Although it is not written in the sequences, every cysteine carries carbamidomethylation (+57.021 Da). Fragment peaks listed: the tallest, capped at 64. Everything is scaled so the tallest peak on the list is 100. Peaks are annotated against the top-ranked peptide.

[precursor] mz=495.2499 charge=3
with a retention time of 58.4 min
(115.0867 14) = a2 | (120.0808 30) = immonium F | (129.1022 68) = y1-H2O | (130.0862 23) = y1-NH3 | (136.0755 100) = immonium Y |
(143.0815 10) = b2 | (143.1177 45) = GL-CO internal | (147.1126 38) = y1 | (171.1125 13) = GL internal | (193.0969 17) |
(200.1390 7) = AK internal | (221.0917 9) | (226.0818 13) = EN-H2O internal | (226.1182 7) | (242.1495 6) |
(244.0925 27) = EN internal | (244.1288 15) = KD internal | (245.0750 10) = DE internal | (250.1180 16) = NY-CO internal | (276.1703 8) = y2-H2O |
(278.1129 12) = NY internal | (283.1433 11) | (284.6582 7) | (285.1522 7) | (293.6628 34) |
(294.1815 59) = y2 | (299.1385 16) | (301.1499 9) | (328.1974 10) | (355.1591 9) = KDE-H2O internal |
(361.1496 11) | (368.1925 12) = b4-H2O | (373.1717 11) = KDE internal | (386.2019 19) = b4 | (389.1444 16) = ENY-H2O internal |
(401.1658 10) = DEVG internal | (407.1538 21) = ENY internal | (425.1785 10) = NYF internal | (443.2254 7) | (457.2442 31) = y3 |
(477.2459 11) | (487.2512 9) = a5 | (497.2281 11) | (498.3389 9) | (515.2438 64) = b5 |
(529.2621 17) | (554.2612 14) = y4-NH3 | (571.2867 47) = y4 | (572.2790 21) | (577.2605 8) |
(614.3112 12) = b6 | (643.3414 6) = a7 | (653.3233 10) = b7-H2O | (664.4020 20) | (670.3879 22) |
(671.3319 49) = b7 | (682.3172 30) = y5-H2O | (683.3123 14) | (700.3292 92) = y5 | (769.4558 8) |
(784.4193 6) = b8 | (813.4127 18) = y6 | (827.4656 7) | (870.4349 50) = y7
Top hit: AAKDEVGLENYFK (99%)
Theoretical neutral mass: 1482.7355 Da; Intensity explained: 78%; Cleavages seen: 10 of 12; From protein: Ppic-type ppiase domain protein (PBR_2816, D8DZV5); Location: 315-327; Precursor neutral mass: 1482.728 Da; Order not fixed by the main ion series: K3-D4

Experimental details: Origin (species): Segatella baroniae B14. Cleaved with trypsin. These are HCD spectra acquired on Q Exactive HF.